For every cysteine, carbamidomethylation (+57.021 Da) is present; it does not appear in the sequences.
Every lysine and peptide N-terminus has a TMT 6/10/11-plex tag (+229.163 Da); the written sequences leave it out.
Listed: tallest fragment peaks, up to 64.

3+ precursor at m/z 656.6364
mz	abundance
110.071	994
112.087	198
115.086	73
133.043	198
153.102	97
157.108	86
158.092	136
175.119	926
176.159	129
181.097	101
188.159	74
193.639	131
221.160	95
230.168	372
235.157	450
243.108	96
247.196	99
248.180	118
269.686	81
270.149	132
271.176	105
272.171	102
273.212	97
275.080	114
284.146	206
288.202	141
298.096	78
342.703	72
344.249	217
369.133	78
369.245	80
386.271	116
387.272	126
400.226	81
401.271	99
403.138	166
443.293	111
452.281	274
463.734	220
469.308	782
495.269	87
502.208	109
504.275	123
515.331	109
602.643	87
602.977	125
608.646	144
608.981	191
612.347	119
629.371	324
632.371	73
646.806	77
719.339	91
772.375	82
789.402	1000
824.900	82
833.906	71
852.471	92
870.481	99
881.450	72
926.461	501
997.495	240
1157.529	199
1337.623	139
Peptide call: RT[Phospho]PM[Oxidation]CAHCNQVIR - very high
Chemical formula: C73[13C]4H132N26[15N]O25PS3; Bonds covered: 11 of 12; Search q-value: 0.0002; Observed mass: 1966.887 Da
Peaks accounted for: 175.12 is y1+ | 288.20 is y2+ | 387.27 is y3+ | 515.33 is y4+ | 629.37 is y5+ | 789.40 is y6+ | 926.46 is y7+ | 463.73 is y7++ | 997.50 is y8+ | 1157.53 is y9+ | 386.27 is b1+ | 193.64 is b1++ | 284.15 is b2++ | 157.11 is y1-H2O+ | 158.09 is y1-NH3+ | 271.18 is y2-NH3+ | 612.35 is y5-NH3+ | 772.38 is y6-NH3+ | 1337.62 is y11-CH4SO+ | 469.31 is b2-H3PO4+ | 235.16 is b2-H3PO4++ | 243.11 is internal-NQ | 275.08 is internal-CN | 298.10 is internal-HC | 369.13 is internal-CAH | 403.14 is internal-CNQ | 502.21 is internal-CNQV | 110.07 is imm(H) | 112.09 is imm(R-NH3) | 133.04 is imm(C(cam)) | 230.17 is intact tag

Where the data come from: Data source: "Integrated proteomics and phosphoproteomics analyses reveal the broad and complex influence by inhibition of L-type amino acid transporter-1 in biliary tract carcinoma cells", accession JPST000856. Derived from Homo sapiens. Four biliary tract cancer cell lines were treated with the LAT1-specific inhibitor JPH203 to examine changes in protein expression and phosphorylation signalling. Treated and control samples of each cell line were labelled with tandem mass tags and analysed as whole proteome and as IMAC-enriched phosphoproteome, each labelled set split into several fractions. enzyme=trypsin. Which instrument? Q Exactive.